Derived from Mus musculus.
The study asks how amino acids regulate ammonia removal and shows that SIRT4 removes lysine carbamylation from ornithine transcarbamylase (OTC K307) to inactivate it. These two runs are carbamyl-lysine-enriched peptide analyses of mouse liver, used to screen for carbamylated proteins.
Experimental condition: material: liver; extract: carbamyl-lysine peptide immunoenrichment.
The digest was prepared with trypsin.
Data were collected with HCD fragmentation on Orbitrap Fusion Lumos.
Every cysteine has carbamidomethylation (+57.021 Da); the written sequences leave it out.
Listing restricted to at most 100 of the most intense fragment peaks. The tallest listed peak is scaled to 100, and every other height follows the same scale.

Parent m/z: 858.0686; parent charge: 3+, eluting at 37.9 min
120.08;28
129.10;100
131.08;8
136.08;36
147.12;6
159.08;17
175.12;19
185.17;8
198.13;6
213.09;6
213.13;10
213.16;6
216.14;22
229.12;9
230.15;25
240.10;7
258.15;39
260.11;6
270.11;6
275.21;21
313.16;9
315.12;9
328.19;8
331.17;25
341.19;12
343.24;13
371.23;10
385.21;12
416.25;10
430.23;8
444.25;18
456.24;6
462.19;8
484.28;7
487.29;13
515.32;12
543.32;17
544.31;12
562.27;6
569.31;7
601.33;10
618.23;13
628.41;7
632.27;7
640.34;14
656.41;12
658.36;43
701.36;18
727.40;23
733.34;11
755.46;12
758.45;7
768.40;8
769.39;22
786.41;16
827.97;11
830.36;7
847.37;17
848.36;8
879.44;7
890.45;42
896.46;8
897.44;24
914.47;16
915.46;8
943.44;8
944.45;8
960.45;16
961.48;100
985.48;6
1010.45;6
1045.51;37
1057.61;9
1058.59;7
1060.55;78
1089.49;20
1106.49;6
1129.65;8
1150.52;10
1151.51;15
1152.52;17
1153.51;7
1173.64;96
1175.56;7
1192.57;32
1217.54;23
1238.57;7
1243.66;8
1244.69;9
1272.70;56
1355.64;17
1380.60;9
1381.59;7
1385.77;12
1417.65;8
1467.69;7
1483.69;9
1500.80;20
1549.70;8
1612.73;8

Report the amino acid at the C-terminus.
It is lysine (K).

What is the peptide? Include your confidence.
TKIDCDNLEQYFMQQGGGPDKK
Match probability: 99%
Alternatives: none

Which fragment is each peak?
| m/z | ion |
|---|---|
| 129.10 | y1-18 |
| 658.36 | y7 |
| 1045.51 | y10 |
| 136.08 | immonium Y |
| 1192.57 | y11 |
| 120.08 | immonium F |
| 230.15 | b2 |
| 897.44 | y9-17 |
| 1217.54 | b10 |
| 769.39 | y8-17 |
| 275.21 | y2 |
| 1089.49 | b9 |
| 847.37 | b7 |
| 1355.64 | y12 |
| 786.41 | y8 |
| 960.45 | b8 |
| 914.47 | y9 |
| 640.34 | y7-18 |
| 343.24 | b3 |
| 487.29 | y4 |
| 544.31 | y5 |
| 733.34 | y13-18^2 |
| 601.33 | y6 |
| 213.13 | b2-17 |
| 1380.60 | b11 |
| 1483.69 | y13 |
| 896.46 | y9-18 |
| 768.40 | y8-18 |
| 1612.73 | y14 |
| 1175.56 | y11-17 |
| 147.12 | y1 |
| 1106.49 | y19-18^2 |

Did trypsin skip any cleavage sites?
2, after K2 and K21.